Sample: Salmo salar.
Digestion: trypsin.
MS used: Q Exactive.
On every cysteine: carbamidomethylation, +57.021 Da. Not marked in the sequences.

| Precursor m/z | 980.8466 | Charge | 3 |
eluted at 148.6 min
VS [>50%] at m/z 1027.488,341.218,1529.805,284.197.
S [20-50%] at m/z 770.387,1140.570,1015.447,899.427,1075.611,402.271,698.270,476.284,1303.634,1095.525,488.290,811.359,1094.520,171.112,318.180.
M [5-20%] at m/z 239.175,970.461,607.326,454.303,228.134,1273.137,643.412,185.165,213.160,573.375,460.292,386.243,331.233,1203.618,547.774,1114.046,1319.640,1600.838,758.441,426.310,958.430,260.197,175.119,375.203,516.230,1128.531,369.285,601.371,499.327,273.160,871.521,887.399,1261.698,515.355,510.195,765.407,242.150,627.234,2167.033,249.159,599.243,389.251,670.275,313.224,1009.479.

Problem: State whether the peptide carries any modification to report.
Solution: No modification to report.

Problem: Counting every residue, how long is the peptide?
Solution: 28 amino acid residues.

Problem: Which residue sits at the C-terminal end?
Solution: K = lysine.

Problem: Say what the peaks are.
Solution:
  260.197 y_2
  331.233 y_3
  402.271 y_4
  515.355 y_5
  643.412 y_6
  758.441 y_7
  871.521 y_8
  1075.611 y_10
  1261.698 y_11
  1529.805 y_14
  765.407 y_14 2+
  1600.838 y_15
  1114.046 y_21 2+
  171.112 b_2
  284.197 b_3
  454.303 b_5
  601.371 b_6
  1203.618 b_12
  313.224 y_3-H2O
  426.310 a_5
  573.375 a_6
  318.180 int. LGF
  341.218 int. GILG

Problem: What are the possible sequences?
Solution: LGILGFLSTGDEHAPGNWGFLDQIAALK
Estimated confidence: firm, 99%